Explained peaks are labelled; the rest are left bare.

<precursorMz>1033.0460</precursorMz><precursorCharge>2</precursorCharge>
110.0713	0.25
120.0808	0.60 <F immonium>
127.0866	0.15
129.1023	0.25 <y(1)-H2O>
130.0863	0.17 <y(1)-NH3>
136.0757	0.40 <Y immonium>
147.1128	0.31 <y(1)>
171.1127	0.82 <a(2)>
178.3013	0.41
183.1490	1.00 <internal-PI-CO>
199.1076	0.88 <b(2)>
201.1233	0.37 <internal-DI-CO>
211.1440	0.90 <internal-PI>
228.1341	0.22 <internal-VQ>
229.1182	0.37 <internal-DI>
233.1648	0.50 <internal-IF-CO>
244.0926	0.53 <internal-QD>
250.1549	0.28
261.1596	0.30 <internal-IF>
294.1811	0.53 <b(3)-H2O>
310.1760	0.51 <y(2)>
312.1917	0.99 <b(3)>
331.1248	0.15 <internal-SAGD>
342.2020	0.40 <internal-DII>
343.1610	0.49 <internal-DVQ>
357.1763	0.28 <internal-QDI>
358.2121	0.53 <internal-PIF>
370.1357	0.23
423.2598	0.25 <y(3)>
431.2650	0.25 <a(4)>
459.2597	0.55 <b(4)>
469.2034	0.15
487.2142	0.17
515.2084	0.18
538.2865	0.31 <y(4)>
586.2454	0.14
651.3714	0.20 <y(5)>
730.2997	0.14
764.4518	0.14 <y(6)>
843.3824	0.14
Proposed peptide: TPIFLGSAGDVQDIIDLYK, probability 0.99
PTMs: none | Chemical formula: C95H149N21O30 | Error: -0.2 ppm | Share of listed intensity explained: 85% | Measured neutral mass: 2064.077 Da | Residues whose order the peaks leave open: T1-P2, L5-D13

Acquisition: The sample was obtained from Scylla paramamosain. Label-free proteomics of mud crab gills to study responses to low (5 ppt) and high (33 ppt) salinity compared with 25 ppt control, after 6 hours and 10 days of exposure. Three individuals per group were sampled. Cleaved with trypsin. MS instrument: Orbitrap Fusion Lumos | fragmentation: HCD.